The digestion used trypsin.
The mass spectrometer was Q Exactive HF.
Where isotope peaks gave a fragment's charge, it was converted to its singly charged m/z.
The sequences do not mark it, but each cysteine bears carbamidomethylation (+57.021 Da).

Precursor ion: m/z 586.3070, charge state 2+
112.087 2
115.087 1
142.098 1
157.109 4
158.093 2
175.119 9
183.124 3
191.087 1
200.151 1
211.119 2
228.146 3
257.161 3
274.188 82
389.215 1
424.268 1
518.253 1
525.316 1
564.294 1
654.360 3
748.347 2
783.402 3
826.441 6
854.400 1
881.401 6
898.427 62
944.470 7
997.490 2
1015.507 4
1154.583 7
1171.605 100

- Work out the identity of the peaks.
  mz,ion
175.119,y(1) +R
274.188,y(2) +V
389.215,y(3) +D
518.253,y(4) +E
748.347,y(6) +TE
944.470,y(8) +PV
1015.507,y(9) +A
228.146,b(2) +RA
424.268,b(4) +PV
525.316,b(5) +T
654.360,b(6) +E
783.402,b(7) +E
898.427,b(8) +D
997.490,b(9) +V
157.109,y(1)-H2O
158.093,y(1)-NH3
257.161,y(2)-NH3
211.119,b(2)-NH3
881.401,b(8)-NH3
200.151,a(2)
1171.605,parent
112.087,immonium R-NH3

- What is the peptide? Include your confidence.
  RAPVTEEDVR
Posterior probability: 99%

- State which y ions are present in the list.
  y1, y2, y3, y4, y6, y8 and y9.

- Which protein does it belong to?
  Pentachlorophenol 4-monooxygenase (pcpB4, A0ABY3YST9), residues 237 to 246.

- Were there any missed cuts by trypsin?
  1 missed: after R1.

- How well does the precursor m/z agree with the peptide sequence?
  By calculation the m/z is 586.3069, which means an error of +0.1 ppm.